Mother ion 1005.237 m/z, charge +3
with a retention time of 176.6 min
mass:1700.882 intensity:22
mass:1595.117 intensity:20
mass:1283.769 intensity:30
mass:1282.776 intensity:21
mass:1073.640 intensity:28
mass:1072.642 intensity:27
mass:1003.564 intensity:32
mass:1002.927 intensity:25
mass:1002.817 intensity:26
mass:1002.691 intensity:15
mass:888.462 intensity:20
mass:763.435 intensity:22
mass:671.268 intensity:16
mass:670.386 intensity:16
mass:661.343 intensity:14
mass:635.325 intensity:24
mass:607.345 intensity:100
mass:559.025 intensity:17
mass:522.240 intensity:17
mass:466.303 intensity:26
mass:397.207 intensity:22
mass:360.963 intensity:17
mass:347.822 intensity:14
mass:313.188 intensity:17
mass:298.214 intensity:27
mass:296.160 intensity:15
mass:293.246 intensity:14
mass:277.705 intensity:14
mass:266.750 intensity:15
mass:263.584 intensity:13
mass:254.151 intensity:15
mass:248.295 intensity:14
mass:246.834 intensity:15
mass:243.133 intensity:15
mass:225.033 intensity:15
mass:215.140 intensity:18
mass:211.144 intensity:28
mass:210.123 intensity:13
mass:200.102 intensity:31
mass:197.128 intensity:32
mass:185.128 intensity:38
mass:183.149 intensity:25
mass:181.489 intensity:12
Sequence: AIIAGAGGAAHLPGVTAAMTPLPVIGVPIYSK
Estimated confidence: strong
Other contenders: none
PTMs: none; Theoretical neutral mass: 3012.6834 Da; Explained intensity: 47%; Species: Chlorobaculum tepidum; Residues whose order the peaks leave open: A1-I2, A4-L12, P13-T20, P21-L22, P23-I25, G26-V27, P28-I29, Y30-K32
Fragment annotation:
  185.128 b(2)
  200.102 int(AGA)
  254.151 int(PGV)
  298.214 b(3)
  313.188 int(IAGA)
  397.207 y(3)
  466.303 int(PVIGV)
  607.345 y(5)
  670.386 b(16)-H2O^2+
  763.435 y(7)
  1003.564 b(12)
  1072.642 y(10)
  1073.640 y(10) isotope
  1282.776 y(12)
  1283.769 y(12) isotope

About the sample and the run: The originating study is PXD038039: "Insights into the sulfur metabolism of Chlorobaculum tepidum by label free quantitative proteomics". The sample was taken from Chlorobaculum tepidum TLS. Experimental condition: material: whole cell lysate; time: 20 hours post incubation. Digested with trypsin. Fragmented by HCD.